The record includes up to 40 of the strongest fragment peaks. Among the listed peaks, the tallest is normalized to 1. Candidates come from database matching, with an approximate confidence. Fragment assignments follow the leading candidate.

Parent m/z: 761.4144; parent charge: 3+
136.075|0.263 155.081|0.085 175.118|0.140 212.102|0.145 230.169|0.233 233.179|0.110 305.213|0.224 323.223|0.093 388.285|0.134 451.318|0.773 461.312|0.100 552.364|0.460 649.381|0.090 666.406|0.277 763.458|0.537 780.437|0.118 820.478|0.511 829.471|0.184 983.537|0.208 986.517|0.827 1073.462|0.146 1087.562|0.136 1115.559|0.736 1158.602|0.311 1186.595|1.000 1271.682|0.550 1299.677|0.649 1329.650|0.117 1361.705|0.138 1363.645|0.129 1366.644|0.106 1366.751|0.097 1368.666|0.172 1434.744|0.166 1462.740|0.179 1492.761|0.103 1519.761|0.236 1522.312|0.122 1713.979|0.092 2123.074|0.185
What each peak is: 451.318 = y1 | 552.364 = y2 | 666.406 = y3 | 763.458 = y4 | 820.478 = y5 | 983.537 = y6 | 461.312 = b1 | 986.517 = b6 | 1115.559 = b7 | 1186.595 = b8 | 1299.677 = b9 | 1462.740 = b10 | 1519.761 = b11 | 649.381 = y3-NH3 | 1087.562 = a7 | 1158.602 = a8 | 1271.682 = a9 | 1434.744 = a10 | 155.081 = internal GP | 212.102 = internal PN | 136.075 = immonium Y | 305.213 = intact tag
Top candidate: (tmtpro)-RPSPEDEAIYGPNTK(tmtpro)
Assignment confidence: confident
Modified residues: a TMTpro tag on the N-terminus and a TMTpro tag on K15
Elemental formula: C88[13C]14H162N22[15N]4O32
Intensity explained: 78%
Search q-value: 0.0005
Species: Mus musculus
Cleavage: one end was not made by the enzyme

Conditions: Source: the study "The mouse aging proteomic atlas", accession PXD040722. Sample species: Mus musculus. Recorded for this sample: strain: C57BL/6J; genotype: wild type; mixed in run: ages 6, 15, 24 and 30 months. The protease here was trypsin. Which instrument? Orbitrap Fusion Lumos.